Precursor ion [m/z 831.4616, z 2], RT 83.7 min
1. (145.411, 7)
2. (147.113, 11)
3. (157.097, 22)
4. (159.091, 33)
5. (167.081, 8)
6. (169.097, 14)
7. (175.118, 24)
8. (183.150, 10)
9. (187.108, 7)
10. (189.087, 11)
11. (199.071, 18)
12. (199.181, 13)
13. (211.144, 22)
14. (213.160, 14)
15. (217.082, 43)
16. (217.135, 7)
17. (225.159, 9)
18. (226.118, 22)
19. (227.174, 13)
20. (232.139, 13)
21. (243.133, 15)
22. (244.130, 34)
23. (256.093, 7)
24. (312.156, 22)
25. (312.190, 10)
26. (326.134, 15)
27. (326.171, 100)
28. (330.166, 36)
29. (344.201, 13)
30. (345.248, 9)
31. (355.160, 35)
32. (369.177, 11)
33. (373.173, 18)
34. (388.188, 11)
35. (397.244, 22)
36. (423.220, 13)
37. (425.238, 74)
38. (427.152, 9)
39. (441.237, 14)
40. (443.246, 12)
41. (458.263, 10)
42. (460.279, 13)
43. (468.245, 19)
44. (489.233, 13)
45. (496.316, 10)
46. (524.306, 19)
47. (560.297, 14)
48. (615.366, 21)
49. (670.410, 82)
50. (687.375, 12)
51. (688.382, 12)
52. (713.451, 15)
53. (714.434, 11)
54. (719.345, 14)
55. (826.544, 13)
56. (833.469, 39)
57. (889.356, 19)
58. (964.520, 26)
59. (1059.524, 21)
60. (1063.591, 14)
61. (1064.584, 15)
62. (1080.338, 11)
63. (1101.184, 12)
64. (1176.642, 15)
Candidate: GVSEILVMYPLDVVK
Est. probability: 99%
Could also be: none close
Molecular formula: C77H128N16O22S; Bond coverage: 10 of 14; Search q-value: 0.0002; Neutral mass: 1660.909 Da; Termini: one end was not made by the enzyme
Fragment assignments:
y1: 147.113
b2: 157.097
b3-H2O: 226.118
b3: 244.130
internal SEI-H2O: 312.156
internal PLD: 326.171
internal SEI: 330.166
internal LVM: 344.201
y3: 345.248
b4-H2O: 355.160
b4: 373.173
internal PLDV: 425.238
y4-NH3: 443.246
y4: 460.279
b5-H2O: 468.245
internal YPLD: 489.233
internal PLDVV: 524.306
y6: 670.410
y7: 833.469
y8: 964.520
y9: 1063.591

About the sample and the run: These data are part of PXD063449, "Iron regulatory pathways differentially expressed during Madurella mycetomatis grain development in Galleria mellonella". Sample species: Madurella mycetomatis. The sample: strain: MM55; material: mycelia; treatment: iron limitation; time: 7 days; medium: iron-deplete yeast nitrogen base with glucose and glutamine, pH 6.5; extract: SDS lysate, FASP tryptic digest. Proteins were digested with trypsin. The instrument in this experiment was Q Exactive; ions were fragmented by HCD.